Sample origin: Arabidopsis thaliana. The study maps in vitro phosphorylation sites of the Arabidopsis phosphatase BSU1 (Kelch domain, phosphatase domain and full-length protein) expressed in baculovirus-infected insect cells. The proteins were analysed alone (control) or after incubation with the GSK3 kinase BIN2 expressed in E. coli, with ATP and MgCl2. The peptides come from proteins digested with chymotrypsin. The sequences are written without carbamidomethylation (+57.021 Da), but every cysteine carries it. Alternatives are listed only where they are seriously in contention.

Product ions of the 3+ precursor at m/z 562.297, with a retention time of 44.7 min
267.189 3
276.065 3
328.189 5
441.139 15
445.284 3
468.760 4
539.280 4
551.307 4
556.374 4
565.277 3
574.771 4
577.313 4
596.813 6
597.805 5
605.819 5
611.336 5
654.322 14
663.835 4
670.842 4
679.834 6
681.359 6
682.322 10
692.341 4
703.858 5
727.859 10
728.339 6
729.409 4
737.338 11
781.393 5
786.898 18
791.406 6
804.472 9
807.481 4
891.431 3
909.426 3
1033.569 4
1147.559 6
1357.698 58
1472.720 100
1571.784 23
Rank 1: LVDPLTHQVKICDF
Confidence in the match: 0.50
Also possible: LVDPLTHQVKLCDF (confidence 0.50)
These differ only by I and L, which have the same mass.
Precursor neutral mass: 1683.869 Da
Marked peaks (first sequence): 441.139 is y3 +CDF, 682.322 is y5 +KI, 781.393 is y6 +V, 1147.559 is y9 +THQ, 1357.698 is y11 +PL, 1472.720 is y12 +D, 1571.784 is y13 +V, 328.189 is b3 +LVD, 891.431 is y7-H2O, 565.277 is y9-H2O²⁺, 670.842 is y11-NH3²⁺, 727.859 is y12-H2O²⁺, 276.065 is internal CD, 577.313 is internal PLTHQ